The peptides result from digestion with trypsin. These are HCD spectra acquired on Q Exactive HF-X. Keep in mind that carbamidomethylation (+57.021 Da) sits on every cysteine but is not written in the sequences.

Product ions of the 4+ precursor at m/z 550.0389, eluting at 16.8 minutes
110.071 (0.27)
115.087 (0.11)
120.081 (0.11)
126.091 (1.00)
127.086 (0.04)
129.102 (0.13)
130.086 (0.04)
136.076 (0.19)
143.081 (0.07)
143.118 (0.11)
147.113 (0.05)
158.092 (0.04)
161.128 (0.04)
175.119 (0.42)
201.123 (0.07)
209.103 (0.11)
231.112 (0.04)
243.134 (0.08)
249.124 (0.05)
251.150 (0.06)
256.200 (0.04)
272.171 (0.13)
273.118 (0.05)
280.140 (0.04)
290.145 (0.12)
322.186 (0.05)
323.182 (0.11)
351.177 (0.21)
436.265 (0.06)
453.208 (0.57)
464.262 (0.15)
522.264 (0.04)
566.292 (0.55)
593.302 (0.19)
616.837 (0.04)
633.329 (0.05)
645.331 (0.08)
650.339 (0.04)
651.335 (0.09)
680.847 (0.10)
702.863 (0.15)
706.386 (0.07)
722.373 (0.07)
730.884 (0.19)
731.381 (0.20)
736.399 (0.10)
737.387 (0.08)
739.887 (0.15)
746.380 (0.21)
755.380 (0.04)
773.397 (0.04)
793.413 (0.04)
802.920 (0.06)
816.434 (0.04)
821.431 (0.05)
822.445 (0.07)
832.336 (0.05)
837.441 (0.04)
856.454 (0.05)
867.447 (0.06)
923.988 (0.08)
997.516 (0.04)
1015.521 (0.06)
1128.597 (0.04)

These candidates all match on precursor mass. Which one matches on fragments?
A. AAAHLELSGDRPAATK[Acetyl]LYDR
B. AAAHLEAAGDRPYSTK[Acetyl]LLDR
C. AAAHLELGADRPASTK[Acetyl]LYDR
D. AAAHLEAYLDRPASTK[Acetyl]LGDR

Final answer: A, AAAHLELSGDRPAATK[Acetyl]LYDR.

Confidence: confident, 99%
Peak identities:
| m/z | ion |
|---|---|
| 110.071 | imm H |
| 115.087 | a2 |
| 126.091 | imm K(ac)-NH3 |
| 136.076 | imm Y |
| 143.081 | b2 |
| 143.118 | imm K(ac) |
| 158.092 | y1-NH3 |
| 175.119 | y1 |
| 201.123 | int LS |
| 209.103 | int AH |
| 243.134 | int LE |
| 251.150 | int HL |
| 273.118 | y2-NH3 |
| 280.140 | int AAH |
| 290.145 | y2 |
| 322.186 | int AHL |
| 323.182 | a4 |
| 351.177 | b4 |
| 436.265 | a5 |
| 453.208 | y3 |
| 464.262 | b5 |
| 566.292 | y4 |
| 593.302 | b6 |
| 616.837 | y10++ |
| 645.331 | b13++ |
| 680.847 | b14++ |
| 702.863 | y12++ |
| 706.386 | b7 |
| 722.373 | b15-H2O++ |
| 731.381 | b15++ |
| 736.399 | y5 |
| 746.380 | y13++ |
| 793.413 | b8 |
| 802.920 | y14++ |
| 816.434 | b16++ |
| 837.441 | y6 |
| 867.447 | y15++ |
| 923.988 | y16++ |